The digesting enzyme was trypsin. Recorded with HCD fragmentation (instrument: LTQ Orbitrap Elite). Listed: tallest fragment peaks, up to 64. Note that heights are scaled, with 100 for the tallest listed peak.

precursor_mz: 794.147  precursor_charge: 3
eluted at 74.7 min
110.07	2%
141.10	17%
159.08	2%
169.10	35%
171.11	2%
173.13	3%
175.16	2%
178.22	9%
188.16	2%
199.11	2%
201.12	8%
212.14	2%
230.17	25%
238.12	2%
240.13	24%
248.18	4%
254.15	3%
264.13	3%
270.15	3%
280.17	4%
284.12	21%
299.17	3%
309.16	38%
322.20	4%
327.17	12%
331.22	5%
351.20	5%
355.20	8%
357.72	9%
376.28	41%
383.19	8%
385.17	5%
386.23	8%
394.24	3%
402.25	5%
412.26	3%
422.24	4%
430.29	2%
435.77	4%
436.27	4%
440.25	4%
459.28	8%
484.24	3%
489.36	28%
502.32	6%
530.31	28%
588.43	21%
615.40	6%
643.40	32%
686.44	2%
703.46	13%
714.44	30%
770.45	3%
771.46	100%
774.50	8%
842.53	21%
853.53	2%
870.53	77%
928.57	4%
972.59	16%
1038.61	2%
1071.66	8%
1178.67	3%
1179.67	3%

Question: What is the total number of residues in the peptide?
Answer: 21 residues.

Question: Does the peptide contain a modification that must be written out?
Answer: Yes, the following: a TMT 6/10/11-plex tag on the N-terminus and a TMT 6/10/11-plex tag on K21.

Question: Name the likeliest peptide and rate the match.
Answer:
- [TMT6plex]-TAGALAGVPAASLVTPADVIK[TMT6plex] (high)

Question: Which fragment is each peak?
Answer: 376.28 -> y1; 489.36 -> y2; 588.43 -> y3; 703.46 -> y4; 774.50 -> y5; 436.27 -> y6 2+; 972.59 -> y7; 1071.66 -> y8; 331.22 -> b1; 402.25 -> b2; 459.28 -> b3; 530.31 -> b4; 643.40 -> b5; 714.44 -> b6; 771.46 -> b7; 870.53 -> b8; 1038.61 -> b10; 853.53 -> y6-H2O; 1178.67 -> b12-H2O; 502.32 -> a4; 615.40 -> a5; 686.44 -> a6; 842.53 -> a8; 141.10 -> internal-PA-CO; 159.08 -> internal-AS; 169.10 -> internal-PA; 171.11 -> internal-TP-CO; 173.13 -> internal-SL-CO; 199.11 -> internal-TP; 201.12 -> internal-SL; 240.13 -> internal-PAA; 254.15 -> internal-GVP; 270.15 -> internal-TPA; 284.12 -> internal-PAD; 327.17 -> internal-PAAS; 383.19 -> internal-PADV; 385.17 -> internal-TPAD; 440.25 -> internal-PAASL; 230.17 -> cleaved tag; 1179.67 -> b12-H2O isotope

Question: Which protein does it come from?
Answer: Electrogenic aspartate/glutamate antiporter SLC25A12, mitochondrial (Slc25a12, Q8BH59), residues 523 to 543.

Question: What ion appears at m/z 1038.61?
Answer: The ion at m/z 1038.61 is b10, corresponding to the first 10 residues (TAGALAGVPA), charge 1+.

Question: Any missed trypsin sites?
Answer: Zero.

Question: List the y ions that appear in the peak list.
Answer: y1, y2, y3, y4, y5, y6, y7 and y8.